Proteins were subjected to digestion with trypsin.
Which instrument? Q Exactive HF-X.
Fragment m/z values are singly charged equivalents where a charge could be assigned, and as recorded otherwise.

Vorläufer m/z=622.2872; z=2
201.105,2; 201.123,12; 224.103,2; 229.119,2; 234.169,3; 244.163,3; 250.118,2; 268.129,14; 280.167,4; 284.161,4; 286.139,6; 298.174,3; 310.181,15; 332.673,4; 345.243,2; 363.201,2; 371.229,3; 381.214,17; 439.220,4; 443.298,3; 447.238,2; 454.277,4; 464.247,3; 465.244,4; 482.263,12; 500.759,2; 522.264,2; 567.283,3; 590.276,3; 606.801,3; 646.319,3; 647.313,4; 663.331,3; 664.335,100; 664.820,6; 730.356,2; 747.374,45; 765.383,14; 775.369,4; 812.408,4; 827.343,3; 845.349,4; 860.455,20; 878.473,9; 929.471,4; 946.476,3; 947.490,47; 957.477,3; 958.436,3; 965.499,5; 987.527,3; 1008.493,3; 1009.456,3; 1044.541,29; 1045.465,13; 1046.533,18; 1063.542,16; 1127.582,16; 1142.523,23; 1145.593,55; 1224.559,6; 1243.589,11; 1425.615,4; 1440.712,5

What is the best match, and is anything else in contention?
TPSIT(ph)PQEER(+6) (99%)

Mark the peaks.
201.123 int. SI, 268.129 b3-18, 280.167 int. PSI-18, 286.139 b3, 298.174 int. PSI, 310.181 y2, 332.673 y5^2, 381.214 b4-18, 439.220 y3, 482.263 b5-98, 567.283 y4, 646.319 y5-18, 647.313 y5-17, 664.335 y5, 747.374 y6-98, 827.343 y6-18, 845.349 y6, 860.455 y7-98, 947.490 y8-98, 958.436 y7, 1044.541 y9-98, 1045.465 y8, 1142.523 y9

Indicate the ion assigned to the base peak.
m/z 664.335 is identified as y5, representing the last 5 residues (PQEER), charge 1+.

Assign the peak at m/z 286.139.
Peak at m/z 286.139, assigned b3: the first 3 residues (TPS), charge 1+.

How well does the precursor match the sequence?
theoretical_mz=622.2867; error=+0.8 ppm.

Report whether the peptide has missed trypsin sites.
None were missed.